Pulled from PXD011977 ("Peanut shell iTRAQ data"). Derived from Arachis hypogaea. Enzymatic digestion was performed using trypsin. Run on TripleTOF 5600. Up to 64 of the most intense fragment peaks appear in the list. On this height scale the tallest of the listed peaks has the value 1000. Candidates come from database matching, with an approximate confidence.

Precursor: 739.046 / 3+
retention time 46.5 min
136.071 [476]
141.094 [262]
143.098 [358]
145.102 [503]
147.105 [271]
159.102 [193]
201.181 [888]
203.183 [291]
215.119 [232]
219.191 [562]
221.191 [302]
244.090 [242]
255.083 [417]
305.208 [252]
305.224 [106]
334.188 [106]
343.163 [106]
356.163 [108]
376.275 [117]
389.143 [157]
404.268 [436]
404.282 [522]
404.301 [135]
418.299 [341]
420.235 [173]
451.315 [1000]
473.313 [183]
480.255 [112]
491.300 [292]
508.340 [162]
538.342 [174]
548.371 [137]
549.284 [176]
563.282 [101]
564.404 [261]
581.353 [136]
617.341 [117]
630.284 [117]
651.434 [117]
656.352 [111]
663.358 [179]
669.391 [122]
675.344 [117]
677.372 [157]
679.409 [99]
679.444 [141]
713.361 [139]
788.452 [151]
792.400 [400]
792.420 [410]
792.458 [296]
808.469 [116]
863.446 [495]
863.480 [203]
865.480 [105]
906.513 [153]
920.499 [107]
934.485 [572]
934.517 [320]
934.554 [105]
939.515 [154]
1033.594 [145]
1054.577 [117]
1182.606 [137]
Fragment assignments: 451.315 [y1 +K[+304.2054]], 564.404 [y2 +L], 808.469 [y4 +ED], 939.515 [y5 +M], 1182.606 [y7 +QD], 404.282 [b1 +[+304.2054]-V], 792.420 [b4 +SWD], 863.446 [b5 +A], 934.485 [b6 +A], 343.163 [int VQD], 389.143 [int SWD]
First choice: [+304.2054]-VSWDAAVQDMEDLK[+304.2054] (confident, 99%)
PTMs: an iTRAQ 8-plex tag on the N-terminus and an iTRAQ 8-plex tag on K14
Chemical formula: C83[13C]14H155N23[15N]2O31S
Backbone bonds with an ion: 9 of 13
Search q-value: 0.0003
Protein match: Serine hydroxymethyltransferase (Ahy_Scaffold1g107467, A0A444WW04)
Species: Arachis hypogaea
Neutral mass: 2214.116 Da
Residues the ladder does not order: S2-D4, Q8-D9, E11-D12